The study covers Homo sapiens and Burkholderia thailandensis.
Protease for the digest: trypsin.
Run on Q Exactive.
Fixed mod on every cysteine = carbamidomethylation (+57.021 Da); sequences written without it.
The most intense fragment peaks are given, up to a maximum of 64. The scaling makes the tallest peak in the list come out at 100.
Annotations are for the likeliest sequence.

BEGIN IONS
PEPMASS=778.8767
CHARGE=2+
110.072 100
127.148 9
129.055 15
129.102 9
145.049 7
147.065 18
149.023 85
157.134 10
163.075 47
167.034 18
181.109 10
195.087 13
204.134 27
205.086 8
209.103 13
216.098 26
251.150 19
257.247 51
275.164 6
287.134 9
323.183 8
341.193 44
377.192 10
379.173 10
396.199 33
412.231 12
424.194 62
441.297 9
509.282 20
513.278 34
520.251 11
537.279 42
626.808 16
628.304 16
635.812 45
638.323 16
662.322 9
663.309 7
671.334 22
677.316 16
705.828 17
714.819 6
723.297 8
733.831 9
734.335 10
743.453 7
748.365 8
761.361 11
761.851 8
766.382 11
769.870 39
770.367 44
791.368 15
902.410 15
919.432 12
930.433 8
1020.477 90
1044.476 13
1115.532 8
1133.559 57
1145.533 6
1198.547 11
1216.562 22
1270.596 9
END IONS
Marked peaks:
immonium H	110.072
y1-H2O	129.102
internal AH-CO	181.109
internal HG	195.087
y2	204.134
internal AH	209.103
b2	216.098
internal HL	251.150
b3	287.134
y3-H2O	323.183
y3	341.193
a4	396.199
y4	412.231
b4	424.194
a5	509.282
y5	513.278
b5-NH3	520.251
b5	537.279
y11-H2O++	626.808
y6	628.304
y11++	635.812
b6	638.323
y12-H2O++	662.322
y12++	671.334
b12++	677.316
b13++	705.828
b7-H2O	748.365
b7	766.382
p-H2O++	769.870
p-NH3++	770.367
y7	791.368
y8-NH3	902.410
y8	919.432
y9	1020.477
b9	1044.476
y10	1133.559
b10	1145.533
b11-H2O	1198.547
b11	1216.562
Proposed peptide: TNAHLTQYDTAHGK (confident, 99%)
Mods: none | Chemical formula: C66H101N21O23 | Calculated monoisotopic mass: 1555.7379 Da | Bonds covered: 12 of 13 | Source protein: Glyceraldehyde-3-phosphate dehydrogenase (gap, A0AAW9CYQ8) | Position in protein: 43-56 | Precursor neutral mass: 1555.739 Da | Order not shown by the fragments: T1-N2